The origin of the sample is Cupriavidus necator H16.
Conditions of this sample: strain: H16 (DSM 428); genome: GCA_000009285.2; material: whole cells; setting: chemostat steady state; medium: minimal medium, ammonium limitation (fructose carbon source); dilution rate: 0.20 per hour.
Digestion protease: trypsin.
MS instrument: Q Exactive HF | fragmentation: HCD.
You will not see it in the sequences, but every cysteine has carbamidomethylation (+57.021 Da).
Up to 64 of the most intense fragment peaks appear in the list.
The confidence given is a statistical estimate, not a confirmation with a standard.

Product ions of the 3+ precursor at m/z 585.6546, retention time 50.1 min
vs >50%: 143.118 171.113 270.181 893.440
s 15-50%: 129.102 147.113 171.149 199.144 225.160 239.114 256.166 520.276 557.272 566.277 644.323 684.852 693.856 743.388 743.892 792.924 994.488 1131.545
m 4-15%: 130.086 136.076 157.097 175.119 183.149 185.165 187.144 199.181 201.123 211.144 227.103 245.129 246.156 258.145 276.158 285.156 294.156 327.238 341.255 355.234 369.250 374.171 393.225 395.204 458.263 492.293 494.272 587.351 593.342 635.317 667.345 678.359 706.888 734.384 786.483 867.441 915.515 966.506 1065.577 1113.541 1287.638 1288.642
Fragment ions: [(147.11, "y(1) +K"), (276.16, "y(2) +E"), (520.28, "y(4) +PF"), (667.35, "y(5) +F"), (893.44, "y(7) +PE"), (994.49, "y(8) +T"), (1131.55, "y(9) +H"), (566.28, "y(9) 2+"), (1287.64, "y(11) +GV"), (644.32, "y(11) 2+"), (693.86, "y(12) 2+ +V"), (743.39, "y(13) 2+ +V"), (792.92, "y(14) 2+ +V"), (171.11, "b(2) +GL"), (270.18, "b(3) +V"), (369.25, "b(4) +V"), (129.10, "y(1)-H2O"), (130.09, "y(1)-NH3"), (258.15, "y(2)-H2O"), (1113.54, "y(9)-H2O"), (557.27, "y(9)-H2O 2+"), (635.32, "y(11)-H2O 2+"), (684.85, "y(12)-H2O 2+"), (734.38, "y(13)-H2O 2+"), (143.12, "a(2)"), (341.26, "a(4)"), (157.10, "int. VG"), (171.15, "int. VV-CO"), (199.14, "int. VV"), (227.10, "int. PE"), (239.11, "int. HT"), (245.13, "int. FP"), (256.17, "int. VVG"), (294.16, "int. GVH"), (355.23, "int. VVVG"), (374.17, "int. PEF"), (393.23, "int. VGVH"), (395.20, "int. GVHT"), (743.89, "y(13) 2+ 13C"), (1288.64, "y(11) 13C")]
First choice: GLVVVGVHTPEFPFEK 0.99
Formula: C84H127N19O22
Monoisotopic mass: 1753.9403 Da
Mass error: +0.9 ppm
Intensity explained: 82%
Bond coverage: 11 of 15
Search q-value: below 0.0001
Measured neutral mass: 1753.942 Da